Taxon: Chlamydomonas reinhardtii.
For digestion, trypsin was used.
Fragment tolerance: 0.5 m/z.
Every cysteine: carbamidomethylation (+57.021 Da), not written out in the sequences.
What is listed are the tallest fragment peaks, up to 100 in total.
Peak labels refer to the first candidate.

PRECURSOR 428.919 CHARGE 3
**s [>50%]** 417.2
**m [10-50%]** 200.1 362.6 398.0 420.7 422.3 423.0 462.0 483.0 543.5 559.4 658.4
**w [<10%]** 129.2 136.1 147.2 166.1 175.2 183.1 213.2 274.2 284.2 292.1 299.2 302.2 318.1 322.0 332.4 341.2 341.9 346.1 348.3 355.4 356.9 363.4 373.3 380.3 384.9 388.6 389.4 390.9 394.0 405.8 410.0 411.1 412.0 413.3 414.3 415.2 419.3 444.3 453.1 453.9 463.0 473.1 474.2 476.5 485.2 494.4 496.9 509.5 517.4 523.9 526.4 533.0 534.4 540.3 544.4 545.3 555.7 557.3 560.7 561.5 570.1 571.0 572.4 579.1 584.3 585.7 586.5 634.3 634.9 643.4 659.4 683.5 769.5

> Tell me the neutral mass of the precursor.
Subtract 1.00728 from the m/z and multiply the result by 3: 1283.735 Da.

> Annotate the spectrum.
m/z 136.1: immonium Y
m/z 183.1: b2-NH3
m/z 200.1: b2
m/z 341.2: y6²⁺
m/z 346.1: b3-NH3
m/z 398.0: y7²⁺
m/z 423.0: parent-H2O³⁺
m/z 462.0: y8²⁺
m/z 474.2: b4-NH3
m/z 543.5: y9²⁺

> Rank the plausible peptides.
#1 QAYQLHGVLKK, probability 99%

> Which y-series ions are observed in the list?
y6, y7, y8 and y9.

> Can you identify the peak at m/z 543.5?
m/z 543.5, ion y9²⁺, the last 9 residues (YQLHGVLKK), charge 2+.